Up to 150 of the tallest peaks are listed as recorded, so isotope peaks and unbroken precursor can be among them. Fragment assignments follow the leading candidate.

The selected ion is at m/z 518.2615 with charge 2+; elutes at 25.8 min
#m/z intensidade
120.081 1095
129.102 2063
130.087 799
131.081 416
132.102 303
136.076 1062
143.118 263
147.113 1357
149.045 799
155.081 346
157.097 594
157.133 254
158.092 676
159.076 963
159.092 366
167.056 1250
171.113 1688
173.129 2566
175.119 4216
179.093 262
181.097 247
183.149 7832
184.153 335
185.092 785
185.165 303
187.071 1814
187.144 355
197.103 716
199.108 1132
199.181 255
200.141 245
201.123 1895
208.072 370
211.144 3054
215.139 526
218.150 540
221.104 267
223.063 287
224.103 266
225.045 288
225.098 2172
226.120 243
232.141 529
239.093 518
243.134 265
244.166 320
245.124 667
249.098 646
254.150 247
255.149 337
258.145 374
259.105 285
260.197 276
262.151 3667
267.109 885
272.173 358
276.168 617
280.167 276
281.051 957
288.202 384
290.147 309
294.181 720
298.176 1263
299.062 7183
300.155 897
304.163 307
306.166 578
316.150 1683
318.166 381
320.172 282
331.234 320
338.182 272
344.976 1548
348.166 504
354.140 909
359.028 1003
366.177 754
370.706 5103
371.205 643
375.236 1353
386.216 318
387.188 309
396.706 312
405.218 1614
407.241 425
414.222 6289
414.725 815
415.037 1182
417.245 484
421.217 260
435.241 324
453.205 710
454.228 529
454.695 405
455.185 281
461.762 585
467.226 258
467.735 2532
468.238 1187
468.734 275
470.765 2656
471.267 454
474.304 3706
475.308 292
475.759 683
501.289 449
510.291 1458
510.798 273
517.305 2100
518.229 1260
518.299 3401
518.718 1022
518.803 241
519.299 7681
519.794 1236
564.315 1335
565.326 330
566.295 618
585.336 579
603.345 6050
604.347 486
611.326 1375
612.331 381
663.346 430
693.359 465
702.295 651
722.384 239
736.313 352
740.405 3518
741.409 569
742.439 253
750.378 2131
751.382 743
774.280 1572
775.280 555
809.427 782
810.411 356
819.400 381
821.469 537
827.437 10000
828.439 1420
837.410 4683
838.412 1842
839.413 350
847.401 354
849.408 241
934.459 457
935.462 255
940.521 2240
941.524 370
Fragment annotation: 175.119 (y1) | 304.163 (y2) | 417.245 (y3) | 564.315 (y4) | 693.359 (y5) | 750.378 (y6) | 837.410 (y7) | 934.459 (y8) | 467.735 (y8^2+) | 199.108 (b2) | 158.092 (y1-NH3) | 819.400 (y7-H2O) | 181.097 (b2-H2O) | 171.113 (a2) | 258.145 (a3) | 120.081 (Imm-F) | 468.238 (y8^2+ isotope) | 751.382 (y6 isotope) | 838.412 (y7 isotope) | 839.413 (y7 2nd isotope) | 935.462 (y8 isotope)
Matches:
#1 TPSGEFLER (99%)
Modifications: none; Calculated mass: 1034.5033 Da; Precursor mass error: +5.0 ppm; Bonds covered: 8 of 8; Source protein: FAS-associated factor 1 (FAF1, Q9UNN5); Protein's organism: Homo sapiens; Precursor neutral mass: 1034.508 Da

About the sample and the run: Sample source (organism): Homo sapiens. Sample conditions: strain: HBMEC (human brain microvascular endothelial cells). Digestion of the proteins employed trypsin. Measured on Q Exactive HF (HCD).